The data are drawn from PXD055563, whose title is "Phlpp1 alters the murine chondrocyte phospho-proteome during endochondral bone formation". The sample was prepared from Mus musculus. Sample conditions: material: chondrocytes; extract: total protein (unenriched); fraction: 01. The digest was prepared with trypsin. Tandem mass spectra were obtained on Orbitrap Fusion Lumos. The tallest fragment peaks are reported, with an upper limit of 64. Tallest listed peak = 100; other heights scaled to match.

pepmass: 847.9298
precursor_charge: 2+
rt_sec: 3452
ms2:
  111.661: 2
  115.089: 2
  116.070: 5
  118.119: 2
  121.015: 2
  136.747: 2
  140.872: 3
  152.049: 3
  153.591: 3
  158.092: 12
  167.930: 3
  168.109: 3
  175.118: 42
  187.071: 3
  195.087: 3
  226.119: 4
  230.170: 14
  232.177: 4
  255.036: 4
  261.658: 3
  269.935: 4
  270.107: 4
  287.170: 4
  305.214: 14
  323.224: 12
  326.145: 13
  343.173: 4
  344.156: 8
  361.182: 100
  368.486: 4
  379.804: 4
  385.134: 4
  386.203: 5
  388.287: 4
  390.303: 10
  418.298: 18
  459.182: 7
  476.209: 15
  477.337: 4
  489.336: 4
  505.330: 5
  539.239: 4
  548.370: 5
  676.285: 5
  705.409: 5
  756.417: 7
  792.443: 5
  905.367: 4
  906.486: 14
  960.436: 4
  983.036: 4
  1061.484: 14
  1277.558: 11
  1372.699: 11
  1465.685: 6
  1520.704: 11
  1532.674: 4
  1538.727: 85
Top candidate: [+304.2071]-LSEASGGLAEN[+0.9840]GER
ID confidence: 0.99
Mods: a TMTpro tag on the N-terminus and deamidation on N11; Elemental formula: C63[13C]7H116N18[15N]2O28; Cleavages seen: 10 of 13; Source protein: Zinc finger CCCH domain-containing protein 15 (Zc3h15, Q3TIV5); Residues: 367-380; Neutral mass: 1693.845 Da; Stretches of unproven order: A9-E10, G12-E13
What each peak is: 175.118 (y1); 361.182 (y3); 476.209 (y4); 676.285 (y6); 1061.484 (y11); 1277.558 (y13); 418.298 (b1); 505.330 (b2); 705.409 (b4); 792.443 (b5); 906.486 (b7); 158.092 (y1-NH3); 343.173 (y3-H2O); 344.156 (y3-NH3); 459.182 (y4-NH3); 390.303 (a1); 477.337 (a2); 187.071 (int(GE)); 305.214 (whole tag)